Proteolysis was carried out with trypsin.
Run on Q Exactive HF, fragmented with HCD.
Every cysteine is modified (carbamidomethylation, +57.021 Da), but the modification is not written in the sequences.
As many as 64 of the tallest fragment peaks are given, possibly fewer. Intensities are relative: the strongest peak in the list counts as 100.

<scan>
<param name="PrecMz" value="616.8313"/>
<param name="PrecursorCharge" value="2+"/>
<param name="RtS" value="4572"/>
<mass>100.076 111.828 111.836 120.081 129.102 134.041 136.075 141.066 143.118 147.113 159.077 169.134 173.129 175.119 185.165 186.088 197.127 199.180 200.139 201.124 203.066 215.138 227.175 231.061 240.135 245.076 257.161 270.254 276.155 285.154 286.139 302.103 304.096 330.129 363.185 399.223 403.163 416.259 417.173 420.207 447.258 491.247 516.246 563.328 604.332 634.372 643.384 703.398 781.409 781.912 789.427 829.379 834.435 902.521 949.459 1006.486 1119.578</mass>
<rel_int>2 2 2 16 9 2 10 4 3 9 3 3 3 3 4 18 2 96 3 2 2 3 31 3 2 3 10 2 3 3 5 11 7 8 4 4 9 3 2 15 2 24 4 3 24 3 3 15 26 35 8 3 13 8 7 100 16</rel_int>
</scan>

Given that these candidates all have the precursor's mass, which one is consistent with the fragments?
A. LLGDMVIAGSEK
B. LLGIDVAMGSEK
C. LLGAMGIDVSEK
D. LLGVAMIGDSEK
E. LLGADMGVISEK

A; LLGDMVIAGSEK. Matching b and y ions: 13 for A, 8 for B, 7 for C, 7 for D and 7 for E.

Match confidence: 0.99
Matched peaks: {"y(1)-H2O": 129.102, "y(1)": 147.113, "a(2)": 199.180, "b(2)": 227.175, "y(2)": 276.155, "internal LGD": 286.139, "internal GDM": 304.096, "y(3)": 363.185, "b(4)": 399.223, "internal GDMV": 403.163, "y(4)": 420.207, "y(5)": 491.247, "y(6)": 604.332, "y(7)": 703.398, "y(8)": 834.435, "y(9)": 949.459, "y(10)": 1006.486, "y(11)": 1119.578}